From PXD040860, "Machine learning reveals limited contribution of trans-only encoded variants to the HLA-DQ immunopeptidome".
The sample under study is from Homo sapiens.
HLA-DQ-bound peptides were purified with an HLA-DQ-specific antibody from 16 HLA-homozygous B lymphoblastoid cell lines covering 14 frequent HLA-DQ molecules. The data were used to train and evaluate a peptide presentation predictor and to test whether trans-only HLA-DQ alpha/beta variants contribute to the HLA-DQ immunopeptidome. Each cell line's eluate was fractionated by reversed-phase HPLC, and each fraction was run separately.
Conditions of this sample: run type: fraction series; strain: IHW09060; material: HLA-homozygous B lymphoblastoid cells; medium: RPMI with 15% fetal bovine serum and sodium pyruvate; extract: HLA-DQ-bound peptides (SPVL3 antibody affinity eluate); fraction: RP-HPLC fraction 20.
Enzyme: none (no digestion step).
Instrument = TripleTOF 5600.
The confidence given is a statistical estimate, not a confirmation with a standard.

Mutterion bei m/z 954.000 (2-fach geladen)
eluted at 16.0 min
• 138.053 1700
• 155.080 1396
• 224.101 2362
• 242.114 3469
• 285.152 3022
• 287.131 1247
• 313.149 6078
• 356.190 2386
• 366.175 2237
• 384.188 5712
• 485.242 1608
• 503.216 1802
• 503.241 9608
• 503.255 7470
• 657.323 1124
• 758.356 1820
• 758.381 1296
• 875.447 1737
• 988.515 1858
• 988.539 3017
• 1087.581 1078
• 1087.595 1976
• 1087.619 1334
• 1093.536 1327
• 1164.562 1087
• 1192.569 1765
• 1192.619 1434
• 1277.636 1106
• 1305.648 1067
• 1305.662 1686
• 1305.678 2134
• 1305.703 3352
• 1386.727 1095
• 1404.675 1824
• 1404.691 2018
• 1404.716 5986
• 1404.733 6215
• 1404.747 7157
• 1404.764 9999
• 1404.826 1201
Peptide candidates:
#1 GPYPGPGGHTATVLVPSGAAT - 90%
Modifications: none
Formula: C85H131N23O27
Theoretical neutral mass: 1905.9585 Da
Bond coverage: 6 of 20
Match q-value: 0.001
Protein's organism: Homo sapiens
Observed mass: 1905.985 Da
Fragment annotation:
• 138.053 1700 (none)
• 155.080 1396 (b2)
• 224.101 2362 (internal PSG-H2O)
• 242.114 3469 (internal PSG)
• 285.152 3022 (none)
• 287.131 1247 (internal SGAA)
• 313.149 6078 (internal PSGA)
• 356.190 2386 (none)
• 366.175 2237 (internal PGPGG)
• 384.188 5712 (internal PSGAA)
• 485.242 1608 (y6-H2O)
• 503.216 1802 (none)
• 503.241 9608 (y6)
• 503.255 7470 (none)
• 657.323 1124 (none)
• 758.356 1820 (none)
• 758.381 1296 (none)
• 875.447 1737 (none)
• 988.515 1858 (none)
• 988.539 3017 (none)
• 1087.581 1078 (none)
• 1087.595 1976 (y12)
• 1087.619 1334 (none)
• 1093.536 1327 (b12)
• 1164.562 1087 (a13)
• 1192.569 1765 (b13)
• 1192.619 1434 (none)
• 1277.636 1106 (none)
• 1305.648 1067 (none)
• 1305.662 1686 (b14)
• 1305.678 2134 (none)
• 1305.703 3352 (none)
• 1386.727 1095 (b15-H2O)
• 1404.675 1824 (none)
• 1404.691 2018 (none)
• 1404.716 5986 (none)
• 1404.733 6215 (b15)
• 1404.747 7157 (none)
• 1404.764 9999 (none)
• 1404.826 1201 (none)